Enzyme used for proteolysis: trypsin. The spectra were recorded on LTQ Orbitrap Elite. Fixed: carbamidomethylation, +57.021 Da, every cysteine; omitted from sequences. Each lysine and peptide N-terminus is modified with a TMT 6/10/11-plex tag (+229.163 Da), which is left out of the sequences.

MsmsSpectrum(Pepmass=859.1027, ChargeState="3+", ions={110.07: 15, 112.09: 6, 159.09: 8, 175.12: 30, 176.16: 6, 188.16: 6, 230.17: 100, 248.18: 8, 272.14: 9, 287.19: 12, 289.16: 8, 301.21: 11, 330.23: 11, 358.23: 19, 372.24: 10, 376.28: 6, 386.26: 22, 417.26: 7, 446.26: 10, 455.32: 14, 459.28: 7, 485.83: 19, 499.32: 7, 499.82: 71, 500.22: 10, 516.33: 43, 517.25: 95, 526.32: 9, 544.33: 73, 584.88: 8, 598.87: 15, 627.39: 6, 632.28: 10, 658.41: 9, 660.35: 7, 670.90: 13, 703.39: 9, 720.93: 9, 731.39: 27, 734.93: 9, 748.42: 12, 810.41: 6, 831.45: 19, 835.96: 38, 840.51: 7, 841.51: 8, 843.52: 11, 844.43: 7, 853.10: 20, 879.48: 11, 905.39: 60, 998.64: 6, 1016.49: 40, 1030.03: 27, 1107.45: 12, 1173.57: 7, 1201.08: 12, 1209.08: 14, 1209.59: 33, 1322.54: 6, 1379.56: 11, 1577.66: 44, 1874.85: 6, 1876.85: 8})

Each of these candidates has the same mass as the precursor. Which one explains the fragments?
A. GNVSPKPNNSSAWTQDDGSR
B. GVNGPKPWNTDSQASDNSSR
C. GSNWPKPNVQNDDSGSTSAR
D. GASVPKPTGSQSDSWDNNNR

It's D: GASVPKPTGSQSDSWDNNNR.

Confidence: 99%
Explained peaks: 230.17 (intact tag); 517.25 (y(4)); 544.33 (b(4)); 499.82 (b(6)^2); 905.39 (y(7)); 1577.66 (y(14)); 516.33 (a(4)); 1016.49 (y(16)^2); 835.96 (b(13)^2); 175.12 (y(1)); 1030.03 (b(16)^2); 853.10 (prec-H2O^3); 358.23 (b(2)); 598.87 (b(8)^2); 455.32 (PK internal); 670.90 (b(10)^2); 1201.08 (b(19)^2); 287.19 (b(1)); 1107.45 (y(9)); 879.48 (b(14)^2); 1379.56 (y(12)); 330.23 (a(2)); 632.28 (y(5)); 500.22 (y(4)-NH3); 734.93 (b(11)^2); 526.32 (b(4)-H2O); 272.14 (y(2)-NH3); 289.16 (y(2)); 159.09 (immonium W); 417.26 (a(3)); 998.64 (b(6)); 627.39 (b(9)^2); 112.09 (immonium R-NH3); 1322.54 (y(11))